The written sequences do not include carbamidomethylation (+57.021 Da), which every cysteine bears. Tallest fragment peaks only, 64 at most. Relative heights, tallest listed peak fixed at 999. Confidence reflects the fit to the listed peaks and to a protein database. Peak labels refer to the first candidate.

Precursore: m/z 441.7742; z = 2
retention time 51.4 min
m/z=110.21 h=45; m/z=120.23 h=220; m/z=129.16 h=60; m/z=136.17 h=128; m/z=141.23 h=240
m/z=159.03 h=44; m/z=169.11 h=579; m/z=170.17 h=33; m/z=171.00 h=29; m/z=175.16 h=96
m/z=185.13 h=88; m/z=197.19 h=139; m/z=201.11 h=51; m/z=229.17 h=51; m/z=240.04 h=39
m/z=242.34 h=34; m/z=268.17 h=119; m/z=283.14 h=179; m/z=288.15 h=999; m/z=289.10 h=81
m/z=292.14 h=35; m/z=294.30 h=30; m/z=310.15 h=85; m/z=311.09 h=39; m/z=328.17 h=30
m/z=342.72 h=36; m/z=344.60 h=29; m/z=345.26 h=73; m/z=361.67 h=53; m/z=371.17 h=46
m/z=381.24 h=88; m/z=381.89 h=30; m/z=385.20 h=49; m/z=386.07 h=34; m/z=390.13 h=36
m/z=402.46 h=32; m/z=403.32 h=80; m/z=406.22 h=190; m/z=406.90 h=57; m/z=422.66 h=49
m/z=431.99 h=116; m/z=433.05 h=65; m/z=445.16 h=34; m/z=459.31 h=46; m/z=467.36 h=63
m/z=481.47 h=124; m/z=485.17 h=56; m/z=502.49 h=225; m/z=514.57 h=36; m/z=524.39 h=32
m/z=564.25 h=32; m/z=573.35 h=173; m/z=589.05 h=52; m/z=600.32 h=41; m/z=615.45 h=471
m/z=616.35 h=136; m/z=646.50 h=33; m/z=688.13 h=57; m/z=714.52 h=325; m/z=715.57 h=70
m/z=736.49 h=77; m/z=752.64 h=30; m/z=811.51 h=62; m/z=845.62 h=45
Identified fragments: 288.15 is y(2) | 169.11 is b(2) | 615.45 is y(5) | 714.52 is y(6) | 141.23 is a(2) | 502.49 is y(4) | 406.22 is y(7)^2+ | 616.35 is y(5) M+1 | 268.17 is b(3) | 175.16 is y(1) | 381.24 is b(4) | 403.32 is y(3) | 715.57 is y(6) M+1 | 811.51 is y(7) | 385.20 is y(3)-H2O
Call: APVLVDLR
Estimated confidence: secure, 99%
Close rivals: n/a
Chemical formula: C40H71N11O11 | Monoisotopic mass: 881.5335 Da | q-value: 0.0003 | Order not shown by the fragments: none

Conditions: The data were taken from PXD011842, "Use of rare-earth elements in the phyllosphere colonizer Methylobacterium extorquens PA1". Species of origin: Methylorubrum extorquens PA1. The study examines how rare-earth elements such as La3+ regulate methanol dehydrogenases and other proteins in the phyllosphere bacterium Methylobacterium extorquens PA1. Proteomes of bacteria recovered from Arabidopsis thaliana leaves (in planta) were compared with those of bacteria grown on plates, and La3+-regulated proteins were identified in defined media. Conditions of this sample: strain: PA1; material: bacterial cells. The digesting enzyme was trypsin. Note that the data were acquired on Orbitrap Fusion with HCD fragmentation. MS2 resolution: low (0.5 m/z tolerance).